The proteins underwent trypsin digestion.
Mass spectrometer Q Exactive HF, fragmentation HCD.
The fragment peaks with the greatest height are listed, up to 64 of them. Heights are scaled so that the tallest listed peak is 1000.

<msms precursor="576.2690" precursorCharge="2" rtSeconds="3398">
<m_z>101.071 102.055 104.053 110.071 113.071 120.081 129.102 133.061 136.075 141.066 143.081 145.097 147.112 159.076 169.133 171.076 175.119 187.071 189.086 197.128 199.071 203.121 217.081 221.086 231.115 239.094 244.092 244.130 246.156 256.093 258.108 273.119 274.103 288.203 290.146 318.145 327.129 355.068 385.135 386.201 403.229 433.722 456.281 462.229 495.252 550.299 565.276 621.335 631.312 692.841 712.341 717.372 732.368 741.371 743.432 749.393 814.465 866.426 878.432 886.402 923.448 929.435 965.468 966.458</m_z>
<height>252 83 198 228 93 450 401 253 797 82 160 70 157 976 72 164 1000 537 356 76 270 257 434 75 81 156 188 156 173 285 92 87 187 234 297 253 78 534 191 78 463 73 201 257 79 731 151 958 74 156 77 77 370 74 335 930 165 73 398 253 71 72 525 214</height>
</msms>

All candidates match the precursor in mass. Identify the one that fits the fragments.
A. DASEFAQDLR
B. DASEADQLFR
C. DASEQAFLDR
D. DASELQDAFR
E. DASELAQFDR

(C)
Matched b and y ions per candidate: 8 for A, 6 for B, 10 for C, 6 for D and 8 for E.

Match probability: 0.99
Peak labels: {"y1": 175.119, "a2": 159.076, "y5": 621.335, "y6": 749.393, "y4": 550.299, "b2": 187.071, "y8": 965.468, "y3": 403.229, "immonium F": 120.081, "int SE": 217.081, "y7": 878.432, "y6-NH3": 732.368, "int SE-CO": 189.086, "y2": 290.146, "b3-H2O": 256.093, "int SE-H2O": 199.071, "immonium Q": 101.071, "b4-H2O": 385.135, "b3": 274.103, "int EQ": 258.108, "y2-NH3": 273.119, "immonium E": 102.055, "y3-NH3": 386.201}